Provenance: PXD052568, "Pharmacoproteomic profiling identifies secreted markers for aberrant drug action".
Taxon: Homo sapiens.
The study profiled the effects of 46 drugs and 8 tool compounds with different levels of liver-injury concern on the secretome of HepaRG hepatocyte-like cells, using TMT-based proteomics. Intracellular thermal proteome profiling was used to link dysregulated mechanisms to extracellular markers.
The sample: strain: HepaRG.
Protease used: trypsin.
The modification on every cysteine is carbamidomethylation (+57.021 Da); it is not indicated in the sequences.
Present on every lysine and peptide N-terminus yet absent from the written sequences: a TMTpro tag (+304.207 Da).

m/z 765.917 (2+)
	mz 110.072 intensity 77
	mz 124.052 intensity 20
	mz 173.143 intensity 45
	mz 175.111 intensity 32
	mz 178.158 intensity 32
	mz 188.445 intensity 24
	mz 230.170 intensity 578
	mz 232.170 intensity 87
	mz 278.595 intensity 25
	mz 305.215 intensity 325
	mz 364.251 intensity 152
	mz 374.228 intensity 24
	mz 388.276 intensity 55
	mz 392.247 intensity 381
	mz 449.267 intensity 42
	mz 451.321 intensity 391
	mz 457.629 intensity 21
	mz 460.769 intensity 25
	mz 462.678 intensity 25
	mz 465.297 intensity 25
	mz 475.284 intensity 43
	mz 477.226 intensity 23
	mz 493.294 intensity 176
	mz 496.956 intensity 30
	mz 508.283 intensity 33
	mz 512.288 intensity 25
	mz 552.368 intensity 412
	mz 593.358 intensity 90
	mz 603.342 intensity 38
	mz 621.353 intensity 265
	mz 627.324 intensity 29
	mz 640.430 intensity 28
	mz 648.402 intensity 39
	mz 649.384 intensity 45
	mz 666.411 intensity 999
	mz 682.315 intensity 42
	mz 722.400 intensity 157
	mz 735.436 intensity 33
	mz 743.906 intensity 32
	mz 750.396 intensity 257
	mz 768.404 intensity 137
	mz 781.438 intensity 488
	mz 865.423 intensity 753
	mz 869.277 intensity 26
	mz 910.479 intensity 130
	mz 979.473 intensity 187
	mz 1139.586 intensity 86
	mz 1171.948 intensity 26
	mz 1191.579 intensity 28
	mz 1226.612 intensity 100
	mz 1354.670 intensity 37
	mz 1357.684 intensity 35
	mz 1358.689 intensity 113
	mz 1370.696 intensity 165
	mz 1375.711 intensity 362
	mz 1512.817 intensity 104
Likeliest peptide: STQEN(+0.98)NTK
Conf.: 0.99
Next best: -
Modifications: deamidation on N5 | Calculated monoisotopic mass: 1529.8182 Da | Matched intensity: 68% | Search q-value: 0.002 | From protein: Nucleolysin TIAR (TIAL1, Q01085) | Residues: 182-189 | Species: Homo sapiens
Assignments: 451.32 y1, 552.37 y2, 666.41 y3, 781.44 y4, 910.48 y5, 1139.59 y7, 392.25 b1, 493.29 b2, 621.35 b3, 750.40 b4, 865.42 b5, 979.47 b6, 648.40 y3-H2O, 649.38 y3-NH3, 475.28 b2-H2O, 603.34 b3-H2O, 364.25 a1, 465.30 a2, 593.36 a3, 722.40 a4, 305.22 tag ion